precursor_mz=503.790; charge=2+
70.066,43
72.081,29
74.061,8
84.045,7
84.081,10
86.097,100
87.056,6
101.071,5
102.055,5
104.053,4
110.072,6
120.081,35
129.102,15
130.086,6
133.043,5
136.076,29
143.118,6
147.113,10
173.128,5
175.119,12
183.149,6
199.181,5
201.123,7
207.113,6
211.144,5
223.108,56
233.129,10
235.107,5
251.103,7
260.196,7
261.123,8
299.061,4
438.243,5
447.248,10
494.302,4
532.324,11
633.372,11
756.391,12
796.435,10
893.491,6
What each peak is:
- y1, 175.119
- y4, 532.324
- y5, 633.372
- y6, 796.435
- y7, 893.491
- y7++, 447.248
- b2, 211.144
- y7-H2O++, 438.243
- a2, 183.149
- internal PY-CO, 233.129
- internal PY, 261.123
- imm P, 70.066
- imm T, 74.061
- imm L/I, 86.097
- imm F, 120.081
- imm Y, 136.076
First choice: IPYTPFIR
Conf.: 99%
Mods: none | From protein: Kinesin-like protein (GL50803_0017264, A8BL50) | Position in protein: 75-82 | Order not fixed by the main ion series: P5-I7

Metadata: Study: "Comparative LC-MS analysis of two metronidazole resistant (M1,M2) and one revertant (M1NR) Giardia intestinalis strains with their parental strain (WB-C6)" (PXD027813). Derived from Giardia lamblia ATCC 50803. Experimental condition: material: trophozoite cells; medium: TYI-S-33; strain: WB-C6; genotype: parental, metronidazole sensitive. The digest was prepared with trypsin. Setup: Q Exactive Plus, HCD.